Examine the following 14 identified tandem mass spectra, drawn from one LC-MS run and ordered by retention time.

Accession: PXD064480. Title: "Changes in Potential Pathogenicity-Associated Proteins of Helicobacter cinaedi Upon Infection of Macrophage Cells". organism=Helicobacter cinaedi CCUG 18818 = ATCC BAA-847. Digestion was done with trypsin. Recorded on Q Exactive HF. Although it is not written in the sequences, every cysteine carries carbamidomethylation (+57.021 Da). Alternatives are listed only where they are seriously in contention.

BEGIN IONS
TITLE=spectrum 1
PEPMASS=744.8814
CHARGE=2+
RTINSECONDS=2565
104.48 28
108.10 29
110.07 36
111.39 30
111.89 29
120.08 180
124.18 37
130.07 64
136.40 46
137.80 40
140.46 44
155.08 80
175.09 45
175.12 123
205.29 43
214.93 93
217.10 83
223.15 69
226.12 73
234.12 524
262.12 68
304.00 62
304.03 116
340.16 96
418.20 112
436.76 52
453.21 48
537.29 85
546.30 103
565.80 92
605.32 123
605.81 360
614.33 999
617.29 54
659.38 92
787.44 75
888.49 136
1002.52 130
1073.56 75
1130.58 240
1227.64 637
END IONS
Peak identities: 175.12 [y1 +R], 418.20 [y3 +NE], 546.30 [y4 +K], 659.38 [y5 +L], 787.44 [y6 +Q], 888.49 [y7 +T], 1002.52 [y8 +N], 1073.56 [y9 +A], 537.29 [y9^2], 1130.58 [y10 +G], 565.80 [y10^2], 1227.64 [y11 +P], 614.33 [y11^2], 262.12 [b2 +NF], 605.32 [y11-H2O^2], 605.81 [y11-NH3^2], 234.12 [a2], 155.08 [internal PG], 226.12 [internal PGA], 340.16 [internal PGAN], 120.08 [imm F]
Call: NFPGANTQLKNER (confidence 99%)

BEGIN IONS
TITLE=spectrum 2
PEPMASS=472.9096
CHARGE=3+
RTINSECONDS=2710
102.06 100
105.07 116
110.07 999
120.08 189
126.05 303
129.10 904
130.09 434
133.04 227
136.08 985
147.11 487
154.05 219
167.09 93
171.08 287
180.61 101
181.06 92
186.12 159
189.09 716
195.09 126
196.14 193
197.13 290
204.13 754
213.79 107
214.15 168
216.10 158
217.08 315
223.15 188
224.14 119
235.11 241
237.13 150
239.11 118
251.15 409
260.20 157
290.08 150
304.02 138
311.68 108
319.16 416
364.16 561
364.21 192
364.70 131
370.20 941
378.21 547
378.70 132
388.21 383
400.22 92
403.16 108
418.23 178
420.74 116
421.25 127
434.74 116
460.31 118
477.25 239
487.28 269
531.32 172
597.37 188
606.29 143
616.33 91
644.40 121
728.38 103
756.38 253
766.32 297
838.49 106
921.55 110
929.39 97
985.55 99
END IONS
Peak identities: 147.11 [y1 +K], 260.20 [y2 +I], 460.31 [y4 +SI], 597.37 [y5 +H], 985.55 [y8 +M(ox)QL], 217.08 [b2 +SE], 129.10 [y1-H2O], 130.09 [y1-NH3], 921.55 [y8-CH4SO], 189.09 [a2], 102.06 [imm E], 110.07 [imm H]
Call: SESQM(ox)QLHSIIK (confidence 99%)
Probably co-isolated: HLHVYCEICGK, 3+, precursor 472.56. Ions: 204.13 [y2], 251.15 [b2], 364.16 [y3], 388.21 [b3], 477.25 [y4], 487.28 [b4], 606.29 [y5], 766.32 [y6], 929.39 [y7]

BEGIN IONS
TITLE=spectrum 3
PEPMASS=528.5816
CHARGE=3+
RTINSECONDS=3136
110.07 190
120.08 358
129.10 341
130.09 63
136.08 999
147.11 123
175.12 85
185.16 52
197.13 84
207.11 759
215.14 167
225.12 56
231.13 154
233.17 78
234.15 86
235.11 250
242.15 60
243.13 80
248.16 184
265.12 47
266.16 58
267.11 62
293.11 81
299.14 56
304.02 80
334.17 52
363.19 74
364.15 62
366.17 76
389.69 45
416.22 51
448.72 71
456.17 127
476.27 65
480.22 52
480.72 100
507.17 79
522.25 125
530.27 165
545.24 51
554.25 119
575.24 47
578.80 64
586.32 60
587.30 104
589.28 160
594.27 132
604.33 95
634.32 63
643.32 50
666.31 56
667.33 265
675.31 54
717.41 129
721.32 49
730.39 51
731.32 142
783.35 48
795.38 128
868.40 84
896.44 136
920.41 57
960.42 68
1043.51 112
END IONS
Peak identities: 175.12 [y1 +R], 480.22 [y4 +ASM(ox)], 594.27 [y5 +N], 731.32 [y6 +H], 366.17 [y6^2], 960.42 [y8 +TQ], 480.72 [y8^2], 554.25 [y9^2 +F], 675.31 [y11^2 +EI], 235.11 [b2 +AY], 364.15 [b3 +E], 416.22 [y4-CH4SO], 530.27 [y5-CH4SO], 667.33 [y6-CH4SO], 334.17 [y6-CH4SO^2], 795.38 [y7-CH4SO], 896.44 [y8-CH4SO], 448.72 [y8-CH4SO^2], 522.25 [y9-CH4SO^2], 545.24 [y9-H2O^2], 666.31 [y11-H2O^2], 207.11 [a2], 215.14 [internal EI-CO], 225.12 [internal EI-H2O], 243.13 [internal EI], 265.12 [internal YE-CO], 293.11 [internal YE], 110.07 [imm H], 120.08 [imm F], 136.08 [imm Y]
Call: AYEIFTQHNASM(ox)R (confidence 99%)

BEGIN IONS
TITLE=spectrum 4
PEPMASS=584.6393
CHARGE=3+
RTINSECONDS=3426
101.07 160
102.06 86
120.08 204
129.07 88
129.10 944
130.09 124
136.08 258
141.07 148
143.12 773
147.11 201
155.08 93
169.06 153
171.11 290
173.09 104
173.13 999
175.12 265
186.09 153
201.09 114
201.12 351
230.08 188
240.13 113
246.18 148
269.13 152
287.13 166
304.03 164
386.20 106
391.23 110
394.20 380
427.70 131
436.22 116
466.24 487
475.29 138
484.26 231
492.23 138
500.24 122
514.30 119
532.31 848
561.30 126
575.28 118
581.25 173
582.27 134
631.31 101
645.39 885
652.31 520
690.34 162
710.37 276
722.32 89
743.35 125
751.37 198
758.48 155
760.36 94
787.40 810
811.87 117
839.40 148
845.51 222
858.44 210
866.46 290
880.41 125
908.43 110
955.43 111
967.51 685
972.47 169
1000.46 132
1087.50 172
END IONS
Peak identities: 147.11 [y1 +K], 246.18 [y2 +V], 475.29 [y4 +TQ], 532.31 [y5 +G], 645.39 [y6 +I], 758.48 [y7 +L], 845.51 [y8 +S], 561.30 [y10^2 +EM(ox)], 186.09 [b2 +GQ], 631.31 [b6], 760.36 [b7 +E], 129.10 [y1-H2O], 130.09 [y1-NH3], 514.30 [y5-H2O], 169.06 [b2-NH3], 269.13 [internal GTQ-H2O], 287.13 [internal GTQ], 386.20 [internal GTQV], 101.07 [imm Q], 102.06 [imm E], 136.08 [imm Y]
Call: GQKGPYEM(ox)SLIGTQVK (confidence 99%)

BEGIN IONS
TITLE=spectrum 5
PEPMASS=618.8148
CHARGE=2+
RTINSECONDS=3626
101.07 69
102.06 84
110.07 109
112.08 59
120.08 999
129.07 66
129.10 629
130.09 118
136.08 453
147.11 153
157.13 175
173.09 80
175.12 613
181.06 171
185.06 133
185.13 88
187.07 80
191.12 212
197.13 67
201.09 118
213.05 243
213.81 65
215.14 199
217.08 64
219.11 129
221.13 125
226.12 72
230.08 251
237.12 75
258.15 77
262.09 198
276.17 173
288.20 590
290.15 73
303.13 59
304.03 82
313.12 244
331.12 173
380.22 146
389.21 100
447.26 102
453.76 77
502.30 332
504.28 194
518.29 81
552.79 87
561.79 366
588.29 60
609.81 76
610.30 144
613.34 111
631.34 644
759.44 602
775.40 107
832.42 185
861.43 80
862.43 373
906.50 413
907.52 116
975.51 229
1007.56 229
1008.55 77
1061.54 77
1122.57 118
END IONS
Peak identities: 175.12 [y1 +R], 290.15 [y2 +D], 389.21 [y3 +V], 502.30 [y4 +L], 631.34 [y5 +E], 759.44 [y6 +K], 380.22 [y6^2], 906.50 [y7 +F], 453.76 [y7^2], 1007.56 [y8 +T], 504.28 [y8^2], 1122.57 [y9 +D], 561.79 [y9^2], 230.08 [b2 +ND], 331.12 [b3 +T], 613.34 [y5-H2O], 552.79 [y9-H2O^2], 213.05 [b2-NH3], 313.12 [b3-H2O], 303.13 [a3], 609.81 [prec-H2O^2], 610.30 [prec-NH3^2], 217.08 [internal DT], 258.15 [internal KE], 276.17 [internal FK], 102.06 [imm E], 120.08 [imm F]
Call: NDTFKELVDR (confidence 99%)

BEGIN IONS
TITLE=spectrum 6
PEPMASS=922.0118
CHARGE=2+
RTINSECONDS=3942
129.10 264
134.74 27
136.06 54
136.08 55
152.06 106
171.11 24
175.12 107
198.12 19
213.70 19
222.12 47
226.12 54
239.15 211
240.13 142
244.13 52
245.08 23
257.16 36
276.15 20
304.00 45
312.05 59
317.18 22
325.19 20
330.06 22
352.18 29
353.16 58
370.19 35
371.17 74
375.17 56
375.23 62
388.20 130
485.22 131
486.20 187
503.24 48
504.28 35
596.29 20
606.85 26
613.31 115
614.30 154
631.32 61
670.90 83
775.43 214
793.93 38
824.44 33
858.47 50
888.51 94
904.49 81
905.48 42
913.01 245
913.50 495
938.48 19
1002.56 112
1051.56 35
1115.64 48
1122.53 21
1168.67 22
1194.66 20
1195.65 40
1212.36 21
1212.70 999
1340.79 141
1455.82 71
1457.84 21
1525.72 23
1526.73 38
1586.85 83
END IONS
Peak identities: 175.12 [y1 +R], 504.28 [y4 +ETV], 775.43 [y7 +GTI], 888.51 [y8 +I], 1002.56 [y9 +N], 1115.64 [y10 +L], 1212.70 [y11 +P], 606.85 [y11^2], 1340.79 [y12 +K], 670.90 [y12^2], 1455.82 [y13 +D], 1586.85 [y14 +M], 793.93 [y14^2], 257.16 [b2 +QK], 388.20 [b3 +M], 631.32 [b5 +DK], 239.15 [b2-H2O], 240.13 [b2-NH3], 370.19 [b3-H2O], 371.17 [b3-NH3], 485.22 [b4-H2O], 486.20 [b4-NH3], 613.31 [b5-H2O], 614.30 [b5-NH3], 824.44 [b7-NH3], 938.48 [b8-NH3], 1051.56 [b9-NH3], 913.01 [prec-H2O^2], 913.50 [prec-NH3^2], 171.11 [internal IG], 244.13 [internal DK], 325.19 [internal PLN], 375.17 [internal KMD]
Call: QKMDKPLNIGTIETVR (confidence 99%)

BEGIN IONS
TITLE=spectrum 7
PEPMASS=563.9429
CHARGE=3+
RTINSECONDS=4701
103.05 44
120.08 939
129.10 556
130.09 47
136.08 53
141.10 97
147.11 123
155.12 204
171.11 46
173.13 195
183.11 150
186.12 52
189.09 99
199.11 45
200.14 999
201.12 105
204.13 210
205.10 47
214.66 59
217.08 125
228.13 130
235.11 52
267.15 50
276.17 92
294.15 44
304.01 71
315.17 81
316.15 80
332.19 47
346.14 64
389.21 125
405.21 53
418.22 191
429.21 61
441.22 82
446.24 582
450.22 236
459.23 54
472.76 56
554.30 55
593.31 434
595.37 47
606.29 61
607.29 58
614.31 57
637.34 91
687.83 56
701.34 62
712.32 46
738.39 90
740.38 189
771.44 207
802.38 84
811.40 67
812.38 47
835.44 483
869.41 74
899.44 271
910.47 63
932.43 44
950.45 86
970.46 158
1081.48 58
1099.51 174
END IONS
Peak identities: 147.11 [y1 +K], 204.13 [y2 +G], 332.19 [y3 +Q], 389.21 [y4 +G], 446.24 [y5 +G], 593.31 [y6 +F], 740.38 [y7 +F], 869.41 [y8 +E], 970.46 [y9 +T], 1099.51 [y10 +E], 614.31 [y11^2 +K], 687.83 [y12^2 +F], 201.12 [b2 +LS], 316.15 [b3 +D], 950.45 [b8], 129.10 [y1-H2O], 130.09 [y1-NH3], 186.12 [y2-H2O], 315.17 [y3-NH3], 429.21 [y5-NH3], 1081.48 [y10-H2O], 183.11 [b2-H2O], 932.43 [b8-H2O], 173.13 [a2], 205.10 [internal FG], 276.17 [internal FK], 405.21 [internal FKE], 120.08 [imm F]
Call: LSDFKETEFFGGQGK (confidence 99%)
Probably co-isolated: NIPTM(ox)LFM(ox)K, 2+, precursor 563.79. Ions: 228.13 [b2], 294.15 [y2], 441.22 [y3], 554.30 [y4], 701.34 [y5], 802.38 [y6], 899.44 [y7]

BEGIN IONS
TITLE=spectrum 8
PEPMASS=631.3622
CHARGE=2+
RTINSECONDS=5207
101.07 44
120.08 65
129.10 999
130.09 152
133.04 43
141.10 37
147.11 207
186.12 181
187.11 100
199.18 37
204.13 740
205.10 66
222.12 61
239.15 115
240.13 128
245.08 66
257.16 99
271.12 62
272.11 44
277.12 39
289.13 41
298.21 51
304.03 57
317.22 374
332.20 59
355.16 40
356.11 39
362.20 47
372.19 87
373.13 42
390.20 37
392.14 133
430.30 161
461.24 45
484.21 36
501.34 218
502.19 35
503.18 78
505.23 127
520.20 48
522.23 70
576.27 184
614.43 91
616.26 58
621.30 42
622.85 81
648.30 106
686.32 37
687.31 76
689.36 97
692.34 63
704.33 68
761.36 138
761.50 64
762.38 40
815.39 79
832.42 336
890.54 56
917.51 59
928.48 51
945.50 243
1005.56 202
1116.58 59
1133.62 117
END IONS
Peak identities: 147.11 [y1 +K], 204.13 [y2 +G], 317.22 [y3 +L], 430.30 [y4 +L], 501.34 [y5 +A], 614.43 [y6 +I], 761.50 [y7 +F], 890.54 [y8 +E], 1005.56 [y9 +D], 1133.62 [y10 +Q], 257.16 [b2 +KQ], 372.19 [b3 +D], 648.30 [b5 +EF], 832.42 [b7 +IA], 945.50 [b8 +L], 129.10 [y1-H2O], 130.09 [y1-NH3], 186.12 [y2-H2O], 187.11 [y2-NH3], 239.15 [b2-H2O], 240.13 [b2-NH3], 355.16 [b3-NH3], 484.21 [b4-NH3], 815.39 [b7-NH3], 928.48 [b8-NH3], 917.51 [a8], 622.85 [prec-NH3^2], 245.08 [internal DE], 277.12 [internal EF], 298.21 [internal IAL], 332.20 [internal FIA], 373.13 [internal QDE], 390.20 [internal EFI], 392.14 [internal DEF], 461.24 [internal EFIA], 505.23 [internal DEFI], 520.20 [internal QDEF], 101.07 [imm Q], 120.08 [imm F]
Call: KQDEFIALLGK (confidence 99%)
Probably co-isolated: CKPVNTFVHESLADVQAVCSQK, 4+, precursor 630.06. Ions: 289.13 [b2], 362.20 [y3], 522.23 [y4], 621.30 [y5], 692.34 [y6]

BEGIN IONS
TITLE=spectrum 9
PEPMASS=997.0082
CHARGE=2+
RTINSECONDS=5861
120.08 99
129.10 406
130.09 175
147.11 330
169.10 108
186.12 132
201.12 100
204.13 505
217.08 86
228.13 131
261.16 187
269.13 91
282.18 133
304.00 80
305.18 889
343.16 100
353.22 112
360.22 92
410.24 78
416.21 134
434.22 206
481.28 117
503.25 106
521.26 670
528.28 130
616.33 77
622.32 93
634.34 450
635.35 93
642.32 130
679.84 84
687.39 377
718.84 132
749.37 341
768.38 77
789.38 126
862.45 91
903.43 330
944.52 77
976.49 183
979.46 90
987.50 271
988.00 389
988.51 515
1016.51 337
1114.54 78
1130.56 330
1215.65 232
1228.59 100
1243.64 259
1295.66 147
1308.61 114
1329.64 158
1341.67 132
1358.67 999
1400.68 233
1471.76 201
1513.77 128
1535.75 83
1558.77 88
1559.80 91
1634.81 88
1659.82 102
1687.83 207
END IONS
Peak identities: 147.11 [y1 +K], 204.13 [y2 +G], 305.18 [y3 +T], 434.22 [y4 +E], 521.26 [y5 +S], 634.34 [y6 +I], 749.37 [y7 +D], 862.45 [y8 +I], 976.49 [y9 +N], 642.32 [b5], 789.38 [b6 +F], 903.43 [b7 +N], 1016.51 [b8 +I], 1130.56 [b9 +N], 1243.64 [b10 +I], 622.32 [b10^2], 1358.67 [b11 +D], 679.84 [b11^2], 1471.76 [b12 +I], 1687.83 [b14 +SE], 129.10 [y1-H2O], 130.09 [y1-NH3], 186.12 [y2-H2O], 416.21 [y4-H2O], 503.25 [y5-H2O], 616.33 [y6-H2O], 269.13 [b2-NH3], 1215.65 [a10], 987.50 [prec-H2O^2], 988.00 [prec-NH3^2], 201.12 [internal IS], 217.08 [internal SE], 228.13 [internal NI], 343.16 [internal NID], 120.08 [imm F]
Call: ERIENFNINIDISETGK picked at isotope +1 (confidence 90%)

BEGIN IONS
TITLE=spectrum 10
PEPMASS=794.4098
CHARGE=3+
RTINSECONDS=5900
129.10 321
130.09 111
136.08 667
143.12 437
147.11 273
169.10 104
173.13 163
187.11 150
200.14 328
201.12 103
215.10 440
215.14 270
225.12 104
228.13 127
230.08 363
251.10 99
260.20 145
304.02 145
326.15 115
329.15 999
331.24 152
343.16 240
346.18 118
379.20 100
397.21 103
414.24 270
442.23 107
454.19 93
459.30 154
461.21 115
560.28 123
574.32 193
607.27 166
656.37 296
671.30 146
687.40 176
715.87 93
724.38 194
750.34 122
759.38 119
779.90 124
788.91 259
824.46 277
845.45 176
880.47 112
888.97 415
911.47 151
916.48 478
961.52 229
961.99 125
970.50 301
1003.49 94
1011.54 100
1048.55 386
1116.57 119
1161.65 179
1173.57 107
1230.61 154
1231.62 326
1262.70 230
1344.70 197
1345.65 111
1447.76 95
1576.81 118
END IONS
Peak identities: 147.11 [y1 +K], 260.20 [y2 +L], 331.24 [y3 +A], 459.30 [y4 +Q], 574.32 [y5 +D], 687.40 [y6 +L], 824.46 [y7 +H], 961.52 [y8 +H], 1048.55 [y9 +S], 1161.65 [y10 +L], 1262.70 [y11 +T], 1447.76 [y13 +NA], 724.38 [y13^2], 1576.81 [y14 +E], 788.91 [y14^2], 845.45 [y15^2 +I], 888.97 [y16^2 +S], 970.50 [y17^2 +Y], 215.10 [b2 +VD], 329.15 [b3 +N], 442.23 [b4 +L], 129.10 [y1-H2O], 130.09 [y1-NH3], 715.87 [y13-NH3^2], 779.90 [y14-H2O^2], 961.99 [y17-NH3^2], 187.11 [a2], 414.24 [a4], 173.13 [internal SI-CO], 200.14 [internal NL-CO], 201.12 [internal SI], 215.14 [internal TL], 228.13 [internal NL], 230.08 [internal DN], 251.10 [internal YS], 343.16 [internal DNL], 136.08 [imm Y]
Call: VDNLYSIENATLSHHLDQALK (confidence 99%)

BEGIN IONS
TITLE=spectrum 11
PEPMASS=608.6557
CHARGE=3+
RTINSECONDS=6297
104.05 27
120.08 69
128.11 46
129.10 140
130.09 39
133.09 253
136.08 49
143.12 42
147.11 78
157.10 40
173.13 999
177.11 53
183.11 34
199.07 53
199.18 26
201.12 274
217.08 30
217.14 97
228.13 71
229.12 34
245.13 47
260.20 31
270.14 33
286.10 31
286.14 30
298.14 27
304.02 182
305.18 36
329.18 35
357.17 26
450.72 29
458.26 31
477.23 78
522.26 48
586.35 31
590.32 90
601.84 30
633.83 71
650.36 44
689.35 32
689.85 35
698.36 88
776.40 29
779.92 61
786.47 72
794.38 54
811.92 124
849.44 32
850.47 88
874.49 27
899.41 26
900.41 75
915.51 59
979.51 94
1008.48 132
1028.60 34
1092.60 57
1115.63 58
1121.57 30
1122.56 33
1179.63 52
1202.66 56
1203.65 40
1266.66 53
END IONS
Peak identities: 147.11 [y1 +K], 305.18 [y3 +AS], 477.23 [y5 +GD], 590.32 [y6 +I], 794.38 [b6], 1008.48 [b8 +VD], 1121.57 [b9 +L], 129.10 [y1-H2O], 130.09 [y1-NH3], 120.08 [imm F], 136.08 [imm Y]
Call: YFRPTEVDLLIGDASK (confidence 90%)
Probably co-isolated: SIAGVESSLESLKDM(ox)IK, 3+, precursor 608.32. Ions: 201.12 [b2], 260.20 [y2], 329.18 [b4], 522.26 [y4], 650.36 [y5], 850.47 [y7], 979.51 [y8], 1092.60 [y9], 1179.63 [y10], 1266.66 [y11]

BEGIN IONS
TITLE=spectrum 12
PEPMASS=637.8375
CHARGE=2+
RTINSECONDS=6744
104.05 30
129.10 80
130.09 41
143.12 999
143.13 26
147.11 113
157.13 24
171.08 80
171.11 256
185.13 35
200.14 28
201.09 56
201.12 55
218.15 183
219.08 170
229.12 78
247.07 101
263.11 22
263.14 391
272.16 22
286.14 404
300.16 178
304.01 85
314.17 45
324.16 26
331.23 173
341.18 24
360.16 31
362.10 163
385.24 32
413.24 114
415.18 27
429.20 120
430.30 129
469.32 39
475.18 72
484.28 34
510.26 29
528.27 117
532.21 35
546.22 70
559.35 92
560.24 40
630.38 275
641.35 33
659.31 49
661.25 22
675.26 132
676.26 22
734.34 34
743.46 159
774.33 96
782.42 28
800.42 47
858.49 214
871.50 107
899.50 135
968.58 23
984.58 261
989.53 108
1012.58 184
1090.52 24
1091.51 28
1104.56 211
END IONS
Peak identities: 147.11 [y1 +K], 218.15 [y2 +A], 331.23 [y3 +I], 430.30 [y4 +V], 559.35 [y5 +E], 630.38 [y6 +A], 743.46 [y7 +I], 858.49 [y8 +D], 989.53 [y9 +M], 1104.56 [y10 +D], 171.11 [b2 +GI], 286.14 [b3 +D], 532.21 [b5 +MD], 129.10 [y1-H2O], 130.09 [y1-NH3], 200.14 [y2-H2O], 201.12 [y2-NH3], 143.12 [a2], 157.13 [internal IA-CO], 185.13 [internal IA], 201.09 [internal AE], 219.08 [internal DM-CO], 229.12 [internal ID], 247.07 [internal DM], 300.16 [internal DIA], 314.17 [internal IAE], 360.16 [internal IDM], 362.10 [internal DMD], 413.24 [internal IAEV], 429.20 [internal DIAE], 475.18 [internal IDMD], 104.05 [imm M]
Call: GIDMDIAEVIAK (confidence 99%)

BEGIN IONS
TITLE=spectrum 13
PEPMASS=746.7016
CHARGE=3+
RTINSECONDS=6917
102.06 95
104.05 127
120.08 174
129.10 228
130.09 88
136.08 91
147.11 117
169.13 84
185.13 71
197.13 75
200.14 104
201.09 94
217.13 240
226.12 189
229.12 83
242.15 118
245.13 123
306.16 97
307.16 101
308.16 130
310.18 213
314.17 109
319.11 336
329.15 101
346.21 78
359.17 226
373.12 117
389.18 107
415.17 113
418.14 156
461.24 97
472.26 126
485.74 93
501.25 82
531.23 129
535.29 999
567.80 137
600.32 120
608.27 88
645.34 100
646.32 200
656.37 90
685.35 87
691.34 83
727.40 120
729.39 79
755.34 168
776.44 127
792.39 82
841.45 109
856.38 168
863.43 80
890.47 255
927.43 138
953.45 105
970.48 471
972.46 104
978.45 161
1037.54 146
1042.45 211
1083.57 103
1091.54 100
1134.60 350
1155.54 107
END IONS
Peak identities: 147.11 [y1 +K], 346.21 [y3 +AQ], 461.24 [y4 +D], 608.27 [y5 +M(ox)], 755.34 [y6 +F], 856.38 [y7 +T], 927.43 [y8 +A], 1042.45 [y9 +D], 1155.54 [y10 +L], 656.37 [b6], 727.40 [b7 +A], 841.45 [b8 +N], 970.48 [b9 +E], 485.74 [b9^2], 1083.57 [b10 +I], 129.10 [y1-H2O], 130.09 [y1-NH3], 691.34 [y6-CH4SO], 792.39 [y7-CH4SO], 863.43 [y8-CH4SO], 978.45 [y9-CH4SO], 1091.54 [y10-CH4SO], 953.45 [b9-NH3], 314.17 [internal LEA], 102.06 [imm E], 104.05 [imm M], 120.08 [imm F]
Call: DGLKLEANEILDATFM(ox)DAQK (confidence 99%)

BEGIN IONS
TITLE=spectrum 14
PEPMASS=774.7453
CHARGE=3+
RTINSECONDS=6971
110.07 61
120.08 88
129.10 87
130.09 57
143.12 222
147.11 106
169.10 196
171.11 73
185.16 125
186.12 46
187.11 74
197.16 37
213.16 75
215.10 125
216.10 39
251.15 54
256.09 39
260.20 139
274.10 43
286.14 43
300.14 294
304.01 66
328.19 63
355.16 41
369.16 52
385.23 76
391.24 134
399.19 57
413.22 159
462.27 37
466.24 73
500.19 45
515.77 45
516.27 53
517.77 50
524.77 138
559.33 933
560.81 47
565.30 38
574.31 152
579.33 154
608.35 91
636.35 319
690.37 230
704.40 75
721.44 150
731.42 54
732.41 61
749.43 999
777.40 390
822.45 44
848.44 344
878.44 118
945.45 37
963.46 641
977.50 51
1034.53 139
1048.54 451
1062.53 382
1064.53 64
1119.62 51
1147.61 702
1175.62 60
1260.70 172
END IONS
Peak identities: 147.11 [y1 +K], 260.20 [y2 +L], 391.24 [y3 +M], 462.27 [y4 +A], 559.33 [y5 +P], 690.37 [y6 +M], 777.40 [y7 +S], 848.44 [y8 +A], 963.46 [y9 +D], 1062.53 [y10 +V], 1175.62 [y11 +I], 171.11 [b2 +GI], 636.35 [b6], 749.43 [b7 +I], 1048.54 [b10 +PSD], 524.77 [b10^2], 1147.61 [b11 +V], 574.31 [b11^2], 1260.70 [b12 +I], 129.10 [y1-H2O], 130.09 [y1-NH3], 945.45 [y9-H2O], 731.42 [b7-H2O], 515.77 [b10-H2O^2], 516.27 [b10-NH3^2], 565.30 [b11-H2O^2], 143.12 [a2], 608.35 [a6], 721.44 [a7], 1119.62 [a11], 169.10 [internal PA], 185.16 [internal VI-CO], 187.11 [internal DV-CO], 213.16 [internal VI], 215.10 [internal DV], 216.10 [internal TN], 251.15 [internal LH], 286.14 [internal VDA], 300.14 [internal MPA], 328.19 [internal DVI], 399.19 [internal PSDV], 413.22 [internal PAML], 466.24 [internal TNLH], 110.07 [imm H]
Call: GITNLHIPSDVIVDASMPAMLK (confidence 99%)